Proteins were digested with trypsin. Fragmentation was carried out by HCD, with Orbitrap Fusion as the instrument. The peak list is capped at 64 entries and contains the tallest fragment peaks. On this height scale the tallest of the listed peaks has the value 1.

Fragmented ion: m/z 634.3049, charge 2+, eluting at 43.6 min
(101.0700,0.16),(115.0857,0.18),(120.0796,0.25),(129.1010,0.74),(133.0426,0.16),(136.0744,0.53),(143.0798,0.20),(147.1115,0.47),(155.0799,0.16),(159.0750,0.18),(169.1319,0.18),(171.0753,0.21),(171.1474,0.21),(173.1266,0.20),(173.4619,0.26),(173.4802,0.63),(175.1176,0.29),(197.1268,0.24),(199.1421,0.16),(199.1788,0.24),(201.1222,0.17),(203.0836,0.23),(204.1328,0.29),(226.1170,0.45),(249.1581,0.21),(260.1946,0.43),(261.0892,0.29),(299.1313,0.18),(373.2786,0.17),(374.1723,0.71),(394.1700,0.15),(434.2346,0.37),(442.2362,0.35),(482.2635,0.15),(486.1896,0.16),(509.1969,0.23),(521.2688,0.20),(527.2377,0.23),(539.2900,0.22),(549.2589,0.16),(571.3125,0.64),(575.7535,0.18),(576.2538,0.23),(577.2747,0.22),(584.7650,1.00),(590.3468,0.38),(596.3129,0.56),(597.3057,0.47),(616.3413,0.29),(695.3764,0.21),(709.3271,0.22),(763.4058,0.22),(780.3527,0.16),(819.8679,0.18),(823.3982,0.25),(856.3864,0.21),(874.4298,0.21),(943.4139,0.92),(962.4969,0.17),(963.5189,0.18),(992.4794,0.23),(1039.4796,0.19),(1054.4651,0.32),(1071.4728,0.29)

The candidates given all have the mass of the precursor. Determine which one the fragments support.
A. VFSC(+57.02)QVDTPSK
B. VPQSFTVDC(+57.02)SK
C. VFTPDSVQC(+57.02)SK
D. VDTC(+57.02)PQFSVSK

B, which is VPQSFTVDC(+57.02)SK.

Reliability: confident, 99%
Fragment annotation: 147.1115 (y1 +K) | 394.1700 (y3 +C(+57.02)S) | 509.1969 (y4 +D) | 709.3271 (y6 +TV) | 856.3864 (y7 +F) | 943.4139 (y8 +S) | 1071.4728 (y9 +Q) | 584.7650 (y10^2 +P) | 197.1268 (b2 +VP) | 874.4298 (b8) | 129.1010 (y1-H2O) | 1054.4651 (y9-NH3) | 527.2377 (y9-H2O^2) | 575.7535 (y10-H2O^2) | 576.2538 (y10-NH3^2) | 169.1319 (a2) | 101.0700 (imm(Q)) | 120.0796 (imm(F)) | 133.0426 (imm(C(cam)))